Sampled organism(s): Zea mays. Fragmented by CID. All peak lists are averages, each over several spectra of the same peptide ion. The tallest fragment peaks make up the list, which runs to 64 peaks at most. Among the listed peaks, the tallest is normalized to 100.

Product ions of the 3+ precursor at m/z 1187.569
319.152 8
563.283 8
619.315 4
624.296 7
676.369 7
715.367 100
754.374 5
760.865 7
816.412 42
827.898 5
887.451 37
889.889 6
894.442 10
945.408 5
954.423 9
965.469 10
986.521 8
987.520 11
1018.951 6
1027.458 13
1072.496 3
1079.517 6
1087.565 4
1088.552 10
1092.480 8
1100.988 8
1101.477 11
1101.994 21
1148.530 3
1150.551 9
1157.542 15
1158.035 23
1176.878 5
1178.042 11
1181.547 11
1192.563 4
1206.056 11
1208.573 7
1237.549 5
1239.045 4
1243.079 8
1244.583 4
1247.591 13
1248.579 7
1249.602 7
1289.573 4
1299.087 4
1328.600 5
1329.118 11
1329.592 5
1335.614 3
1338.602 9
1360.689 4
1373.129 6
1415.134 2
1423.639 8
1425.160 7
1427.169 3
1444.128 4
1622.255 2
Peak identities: {"y3": 319.152, "b6": 563.283, "y11^2": 624.296, "b7": 676.369, "y6": 715.367, "y13^2": 754.374, "y7": 816.412, "y14^2": 827.898, "y8": 887.451, "b19^2": 889.889, "b9": 894.442, "b20-17^2": 945.408, "b10": 965.469, "y9": 986.521, "b21-17^2": 1018.951, "b21^2": 1027.458, "b11": 1079.517, "y10": 1087.565, "b22-17^2": 1092.480, "b22^2": 1100.988, "b22^2+i": 1101.477, "b22^2+2i": 1101.994, "b23-18^2": 1148.530, "b12": 1150.551, "b23^2": 1157.542, "b23^2+i": 1158.035, "p-18^3": 1181.547, "y22^2": 1206.056, "b24^2": 1237.549, "y11": 1247.591, "y11+i": 1248.579, "y11+2i": 1249.602, "y24-18^2": 1289.573, "b26-18^2": 1328.600, "b26-18^2+i": 1329.118, "y12": 1360.689, "b27^2": 1373.129, "b28-17^2": 1415.134, "b28^2": 1423.639}
Top candidate: HTAPGVLSMANAGPNTN[Deamidated]GSQFFIC[Carbamidomethyl]TVATPWLDGK
Probability correct: 75%
Alternatives: HTAPGVLSMANAGPN[Deamidated]TNGSQFFIC[Carbamidomethyl]TVATPWLDGK (20%)
Localization is not certain.